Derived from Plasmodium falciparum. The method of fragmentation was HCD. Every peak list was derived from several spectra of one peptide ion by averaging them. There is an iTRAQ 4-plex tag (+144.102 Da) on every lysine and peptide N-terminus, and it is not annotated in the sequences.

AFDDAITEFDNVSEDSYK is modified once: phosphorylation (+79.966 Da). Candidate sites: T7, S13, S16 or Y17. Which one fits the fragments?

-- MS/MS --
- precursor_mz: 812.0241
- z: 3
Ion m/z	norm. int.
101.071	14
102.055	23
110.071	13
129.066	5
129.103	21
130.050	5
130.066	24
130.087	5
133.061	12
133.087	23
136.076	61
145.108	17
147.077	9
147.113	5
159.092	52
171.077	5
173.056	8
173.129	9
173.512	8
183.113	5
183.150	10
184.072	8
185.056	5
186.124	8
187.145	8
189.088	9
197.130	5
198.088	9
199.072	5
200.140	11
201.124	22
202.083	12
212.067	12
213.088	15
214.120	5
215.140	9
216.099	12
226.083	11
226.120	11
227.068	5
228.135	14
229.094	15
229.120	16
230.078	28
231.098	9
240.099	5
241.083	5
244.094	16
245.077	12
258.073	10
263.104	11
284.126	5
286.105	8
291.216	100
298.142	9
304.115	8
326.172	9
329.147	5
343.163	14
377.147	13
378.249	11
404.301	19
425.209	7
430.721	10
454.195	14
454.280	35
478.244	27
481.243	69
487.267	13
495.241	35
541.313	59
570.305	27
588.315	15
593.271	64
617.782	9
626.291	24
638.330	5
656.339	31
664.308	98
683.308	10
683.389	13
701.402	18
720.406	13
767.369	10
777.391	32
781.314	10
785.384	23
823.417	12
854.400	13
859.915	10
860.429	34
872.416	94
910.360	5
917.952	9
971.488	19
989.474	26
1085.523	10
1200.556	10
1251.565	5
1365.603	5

Putting the modification on T7 matches y7 at 971.488, y8 at 1085.523 and y9 at 1200.556; putting it on S13 does not. Supporting ion data: y3 at 541.313, y4 at 656.339 and y5 at 785.384. Fit: T7, not S16. For y2 at 454.280, y3 at 541.313 and y6 at 872.416, T7 gives a match and placement on Y17 gives none. Assigned site T7: AFDDAIT[+79.9663]EFDNVSEDSYK.

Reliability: secure, 99%
Ion assignments:
y1 291.216
b5 664.308
y6 872.416
b4 593.271
Imm-Y 136.076
y3 541.313
y2 454.280
b7-H3PO4 860.429
b6 777.391
y4 656.339
internal DN 230.078
b3 478.244
b8-H3PO4 989.474
y5 785.384
Imm-E 102.055
y7 971.488
intact tag 145.108
internal FDN 377.147
y6-H2O 854.400
internal ED 245.077
internal DN-CO 202.083
internal FD 263.104
y8 1085.523
y9 1200.556
y5-H2O 767.369
internal NV-CO 186.124
internal NV 214.120
b11-H3PO4 1365.603
b10-H3PO4 1251.565
internal ED-H2O 227.068
y4-H2O 638.330
internal DNV 329.147